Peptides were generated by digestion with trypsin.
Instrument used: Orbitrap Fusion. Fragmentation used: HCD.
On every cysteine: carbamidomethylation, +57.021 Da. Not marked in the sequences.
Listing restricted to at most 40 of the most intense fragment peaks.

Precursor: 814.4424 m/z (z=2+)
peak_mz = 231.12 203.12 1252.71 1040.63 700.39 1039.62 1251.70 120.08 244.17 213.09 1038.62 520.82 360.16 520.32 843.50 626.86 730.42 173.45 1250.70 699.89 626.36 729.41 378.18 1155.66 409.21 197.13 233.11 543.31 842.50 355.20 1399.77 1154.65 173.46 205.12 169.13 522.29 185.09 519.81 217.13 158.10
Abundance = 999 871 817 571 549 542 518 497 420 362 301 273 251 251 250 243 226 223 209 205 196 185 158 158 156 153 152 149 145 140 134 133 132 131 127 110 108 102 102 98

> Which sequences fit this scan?
MVFPDPVISVAVEPK [confident, 99%]

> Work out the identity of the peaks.
120.08 imm F; 203.12 a2; 231.12 b2; 244.17 y2; 355.20 y3-H2O; 360.16 internal FPD; 378.18 b3; 409.21 internal PDPV; 519.81 y10++; 522.29 internal PDPVI; 543.31 y5; 729.41 y7; 842.50 y8; 1038.62 y10; 1250.70 y12

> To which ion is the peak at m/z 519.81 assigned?
m/z 519.81, ion y10++, the last 10 residues (PVISVAVEPK), charge 2+.

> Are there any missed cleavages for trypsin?
None.

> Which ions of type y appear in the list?
y2, y5, y7, y8, y10 and y12.

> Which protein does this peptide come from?
Elongation factor G (fusA, A0AA86AJA1, Sulfurospirillum multivorans), residues 401 to 415.